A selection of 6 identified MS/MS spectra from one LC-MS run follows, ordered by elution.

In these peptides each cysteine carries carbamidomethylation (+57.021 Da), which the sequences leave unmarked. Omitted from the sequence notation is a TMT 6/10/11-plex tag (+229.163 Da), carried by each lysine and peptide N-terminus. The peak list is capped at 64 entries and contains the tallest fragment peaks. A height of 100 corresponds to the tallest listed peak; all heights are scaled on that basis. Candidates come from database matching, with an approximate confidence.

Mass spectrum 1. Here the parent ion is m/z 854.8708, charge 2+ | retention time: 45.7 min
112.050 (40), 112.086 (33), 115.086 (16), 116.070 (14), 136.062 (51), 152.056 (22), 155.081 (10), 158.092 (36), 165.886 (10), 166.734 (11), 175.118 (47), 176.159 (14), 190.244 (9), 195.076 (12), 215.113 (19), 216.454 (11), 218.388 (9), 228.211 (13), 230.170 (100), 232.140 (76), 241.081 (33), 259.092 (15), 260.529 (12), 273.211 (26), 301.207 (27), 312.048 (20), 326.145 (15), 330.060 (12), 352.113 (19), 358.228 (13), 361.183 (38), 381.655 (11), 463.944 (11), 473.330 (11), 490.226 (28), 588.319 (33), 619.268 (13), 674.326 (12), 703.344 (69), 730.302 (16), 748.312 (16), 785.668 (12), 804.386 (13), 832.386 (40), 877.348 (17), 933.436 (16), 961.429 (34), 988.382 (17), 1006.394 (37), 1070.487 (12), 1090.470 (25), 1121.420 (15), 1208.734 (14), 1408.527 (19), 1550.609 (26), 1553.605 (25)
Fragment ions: y_1+ at 175.12; y_2+ at 232.14; y_3+ at 361.18; y_4+ at 490.23; y_5+ at 619.27; y_6+ at 748.31; y_7+ at 877.35; y_8+ at 1006.39; y_9+ at 1121.42; y_12+ at 1408.53; b_1+ at 301.21; b_2+ at 358.23; b_4+ at 588.32; b_5+ at 703.34; b_6+ at 832.39; b_7+ at 961.43; b_8+ at 1090.47; y_1-NH3+ at 158.09; y_2-NH3+ at 215.11; y_6-H2O+ at 730.30; y_8-H2O+ at 988.38; a_1+ at 273.21; a_7+ at 933.44; internal EE-H2O at 241.08; internal EE at 259.09; immonium R-NH3 at 112.09; whole tag at 230.17
Ranking:
1. AGTEDEEEEEEGR (0.99)
PTMs: only the fixed ones | Bonds covered: 11 of 12 | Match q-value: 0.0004 | Precursor neutral mass: 1707.727 Da

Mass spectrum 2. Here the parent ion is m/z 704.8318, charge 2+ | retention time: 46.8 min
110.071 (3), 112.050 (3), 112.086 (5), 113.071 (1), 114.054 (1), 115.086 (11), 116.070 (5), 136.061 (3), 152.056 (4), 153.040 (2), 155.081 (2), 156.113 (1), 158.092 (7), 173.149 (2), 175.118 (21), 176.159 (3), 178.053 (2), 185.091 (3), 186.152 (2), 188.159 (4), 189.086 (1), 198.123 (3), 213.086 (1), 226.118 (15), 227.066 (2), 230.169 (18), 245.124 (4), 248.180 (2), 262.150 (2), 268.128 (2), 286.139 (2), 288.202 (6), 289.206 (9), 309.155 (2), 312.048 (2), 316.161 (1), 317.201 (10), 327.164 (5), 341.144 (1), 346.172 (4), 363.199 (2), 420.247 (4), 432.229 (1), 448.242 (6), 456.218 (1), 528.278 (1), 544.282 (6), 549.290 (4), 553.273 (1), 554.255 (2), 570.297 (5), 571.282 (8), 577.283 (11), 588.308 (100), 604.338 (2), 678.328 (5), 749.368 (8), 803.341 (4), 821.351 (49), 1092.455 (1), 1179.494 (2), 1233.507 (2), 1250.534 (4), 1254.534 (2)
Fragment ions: y_1+ at 175.12; y_2+ at 262.15; y_3+ at 363.20; y_5+ at 588.31; y_9+ at 1092.46; b_1+ at 317.20; b_2+ at 448.24; b_3+ at 577.28; b_5+ at 821.35; y_1-NH3+ at 158.09; y_2-NH3+ at 245.12; y_3-NH3+ at 346.17; y_5-H2O+ at 570.30; y_5-NH3+ at 571.28; b_5-H2O+ at 803.34; a_1+ at 289.21; a_2+ at 420.25; a_3+ at 549.29; internal DP-CO at 185.09; internal TS at 189.09; internal PQ-CO at 198.12; internal DP at 213.09; internal PQ at 226.12; internal PQT-H2O at 309.16; internal PQT at 327.16; internal DPQ at 341.14; immonium R-NH3 at 112.09; whole tag at 230.17
Ranking:
1. SMEEDPQTSR (0.99)
PTMs: only the fixed ones | Bonds covered: 7 of 9 | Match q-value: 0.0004 | Precursor neutral mass: 1407.649 Da

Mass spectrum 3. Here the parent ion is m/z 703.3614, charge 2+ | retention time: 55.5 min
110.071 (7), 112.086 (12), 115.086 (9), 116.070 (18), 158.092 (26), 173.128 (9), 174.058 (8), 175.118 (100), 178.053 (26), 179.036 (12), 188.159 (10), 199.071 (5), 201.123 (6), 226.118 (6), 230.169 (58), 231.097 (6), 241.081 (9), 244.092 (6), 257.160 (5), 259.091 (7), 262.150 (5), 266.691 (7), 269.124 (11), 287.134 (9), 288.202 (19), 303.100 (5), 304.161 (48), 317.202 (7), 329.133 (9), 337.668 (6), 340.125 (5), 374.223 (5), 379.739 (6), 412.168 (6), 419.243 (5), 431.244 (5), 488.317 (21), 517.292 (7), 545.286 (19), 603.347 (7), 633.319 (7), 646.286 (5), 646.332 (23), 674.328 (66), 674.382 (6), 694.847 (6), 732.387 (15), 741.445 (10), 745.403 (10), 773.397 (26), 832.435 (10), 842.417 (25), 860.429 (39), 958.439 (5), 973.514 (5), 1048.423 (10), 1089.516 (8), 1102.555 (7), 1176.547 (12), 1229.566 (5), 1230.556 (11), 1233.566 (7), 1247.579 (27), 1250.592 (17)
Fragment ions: y_1+ at 175.12; y_2+ at 304.16; y_5+ at 633.32; y_6+ at 732.39; y_10+ at 1089.52; b_1+ at 317.20; b_2+ at 374.22; b_3+ at 431.24; b_4+ at 545.29; b_5+ at 674.33; b_6+ at 773.40; b_7+ at 860.43; b_8+ at 973.51; b_9+ at 1102.56; y_1-NH3+ at 158.09; y_2-NH3+ at 287.13; y_8-NH3+ at 958.44; b_7-H2O+ at 842.42; a_4+ at 517.29; a_5+ at 646.33; a_6+ at 745.40; a_7+ at 832.44; precursor-NH3++ at 694.85; internal SI-CO at 173.13; internal SI at 201.12; internal EE-CO at 231.10; internal EE-H2O at 241.08; internal NE at 244.09; internal EE at 259.09; immonium R-NH3 at 112.09; whole tag at 230.17
Ranking:
1. SGGNEVSIEER (0.99)
PTMs: only the fixed ones | Bonds covered: 10 of 10 | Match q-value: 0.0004 | Precursor neutral mass: 1404.708 Da

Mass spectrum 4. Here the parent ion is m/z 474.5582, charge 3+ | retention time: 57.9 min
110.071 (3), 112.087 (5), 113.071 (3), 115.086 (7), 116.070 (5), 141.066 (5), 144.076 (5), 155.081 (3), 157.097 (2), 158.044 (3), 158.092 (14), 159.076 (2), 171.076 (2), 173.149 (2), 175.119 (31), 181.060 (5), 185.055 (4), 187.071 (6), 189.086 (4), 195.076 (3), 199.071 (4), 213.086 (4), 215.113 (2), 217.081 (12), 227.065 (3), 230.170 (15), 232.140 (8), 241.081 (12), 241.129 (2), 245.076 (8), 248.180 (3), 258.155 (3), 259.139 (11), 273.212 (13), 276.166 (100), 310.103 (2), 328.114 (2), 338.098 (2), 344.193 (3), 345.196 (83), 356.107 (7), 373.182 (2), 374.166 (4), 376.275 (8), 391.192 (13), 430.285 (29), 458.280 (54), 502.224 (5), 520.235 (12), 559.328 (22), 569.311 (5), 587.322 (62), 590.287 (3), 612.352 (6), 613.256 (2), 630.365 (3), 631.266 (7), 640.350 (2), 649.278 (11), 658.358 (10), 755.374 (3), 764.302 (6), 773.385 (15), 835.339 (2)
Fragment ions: y_1+ at 175.12; y_2+ at 276.17; y_3+ at 391.19; y_4+ at 520.24; y_5+ at 649.28; y_6+ at 764.30; y_7+ at 835.34; b_1+ at 345.20; b_2+ at 458.28; b_3+ at 587.32; b_4+ at 658.36; b_5+ at 773.39; y_1-NH3+ at 158.09; y_2-H2O+ at 258.16; y_2-NH3+ at 259.14; y_3-H2O+ at 373.18; y_3-NH3+ at 374.17; y_4-H2O+ at 502.22; y_5-H2O+ at 631.27; b_3-H2O+ at 569.31; b_4-H2O+ at 640.35; b_5-H2O+ at 755.37; a_2+ at 430.29; a_3+ at 559.33; a_4+ at 630.37; internal AD-CO at 159.08; internal AD at 187.07; internal DT-CO at 189.09; internal DT-H2O at 199.07; internal DT at 217.08; internal DE-H2O at 227.07; internal DE at 245.08; immonium R-NH3 at 112.09; whole tag at 230.17
Ranking:
1. DLEADEEDTR (0.99)
PTMs: only the fixed ones | Bonds covered: 9 of 9 | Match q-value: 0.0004 | Precursor neutral mass: 1420.653 Da

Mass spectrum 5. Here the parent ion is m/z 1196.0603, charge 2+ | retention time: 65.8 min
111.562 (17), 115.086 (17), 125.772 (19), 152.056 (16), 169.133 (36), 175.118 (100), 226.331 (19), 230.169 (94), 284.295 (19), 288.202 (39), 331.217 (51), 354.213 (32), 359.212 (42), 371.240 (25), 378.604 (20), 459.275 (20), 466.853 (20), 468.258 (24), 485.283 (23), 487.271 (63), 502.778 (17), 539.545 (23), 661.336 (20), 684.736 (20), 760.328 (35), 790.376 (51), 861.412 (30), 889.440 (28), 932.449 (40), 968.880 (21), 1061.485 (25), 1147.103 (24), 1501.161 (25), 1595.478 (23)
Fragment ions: y_1+ at 175.12; y_3+ at 371.24; y_4+ at 485.28; b_1+ at 359.21; b_2+ at 487.27; b_4+ at 661.34; b_5+ at 790.38; b_6+ at 861.41; b_7+ at 932.45; b_8+ at 1061.49; y_3-NH3+ at 354.21; y_4-NH3+ at 468.26; a_1+ at 331.22; a_2+ at 459.28; whole tag at 230.17
Ranking:
1. EQSSEAAETGVSENEENPVR (0.99)
PTMs: only the fixed ones | Bonds covered: 10 of 19 | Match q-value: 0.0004 | Precursor neutral mass: 2390.106 Da

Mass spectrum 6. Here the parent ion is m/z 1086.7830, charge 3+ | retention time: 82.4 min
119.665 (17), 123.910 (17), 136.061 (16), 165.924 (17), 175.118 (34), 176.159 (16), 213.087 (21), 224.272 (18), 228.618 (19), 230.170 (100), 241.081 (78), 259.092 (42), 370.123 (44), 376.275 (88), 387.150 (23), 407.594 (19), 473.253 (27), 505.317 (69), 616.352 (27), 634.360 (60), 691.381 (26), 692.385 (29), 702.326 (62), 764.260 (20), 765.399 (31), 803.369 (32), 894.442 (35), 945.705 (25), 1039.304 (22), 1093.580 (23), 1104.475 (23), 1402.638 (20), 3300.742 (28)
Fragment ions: y_1+ at 376.28; y_2+ at 505.32; y_3+ at 634.36; y_4+ at 765.40; y_5+ at 894.44; b_2+ at 473.25; b_4+ at 702.33; b_5+ at 803.37; y_3-H2O+ at 616.35; internal EEQ at 387.15; whole tag at 230.17
Ranking:
1. QDNDTGNEEQEEEEDDEEEMEEK (0.90)
PTMs: only the fixed ones | Bonds covered: 8 of 22 | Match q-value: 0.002 | Precursor neutral mass: 3257.327 Da

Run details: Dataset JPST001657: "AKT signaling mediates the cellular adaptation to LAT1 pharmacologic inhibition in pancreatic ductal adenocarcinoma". Species of origin: Homo sapiens. Protease used: trypsin. Source instrument: Q Exactive.